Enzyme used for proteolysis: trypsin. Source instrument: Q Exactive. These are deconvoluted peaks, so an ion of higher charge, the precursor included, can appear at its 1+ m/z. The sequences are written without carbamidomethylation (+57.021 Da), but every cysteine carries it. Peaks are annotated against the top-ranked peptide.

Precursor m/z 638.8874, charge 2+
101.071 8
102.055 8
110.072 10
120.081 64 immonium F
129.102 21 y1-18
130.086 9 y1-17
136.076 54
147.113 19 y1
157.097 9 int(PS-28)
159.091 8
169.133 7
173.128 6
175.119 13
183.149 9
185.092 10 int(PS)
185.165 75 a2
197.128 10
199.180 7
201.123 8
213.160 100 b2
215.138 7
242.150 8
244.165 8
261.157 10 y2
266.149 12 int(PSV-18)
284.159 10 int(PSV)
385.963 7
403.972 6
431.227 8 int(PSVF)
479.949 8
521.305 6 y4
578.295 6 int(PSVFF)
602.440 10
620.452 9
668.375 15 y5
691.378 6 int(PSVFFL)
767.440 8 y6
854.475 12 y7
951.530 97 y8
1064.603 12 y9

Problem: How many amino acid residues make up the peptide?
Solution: The peptide is 11 residues long.

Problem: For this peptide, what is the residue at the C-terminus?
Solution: Lysine [K].

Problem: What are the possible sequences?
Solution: VIIPSVFFLNK - confident

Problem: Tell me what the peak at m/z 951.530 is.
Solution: m/z 951.530, ion y8, the last 8 residues (PSVFFLNK), charge 1+.

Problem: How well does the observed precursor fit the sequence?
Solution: Computed m/z 638.8868, giving +0.9 ppm error.

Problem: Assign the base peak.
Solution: The identity of the m/z 213.160 peak is b2: the first 2 residues (VI), charge 1+.

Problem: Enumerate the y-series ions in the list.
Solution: y1, y2, y4, y5, y6, y7, y8 and y9.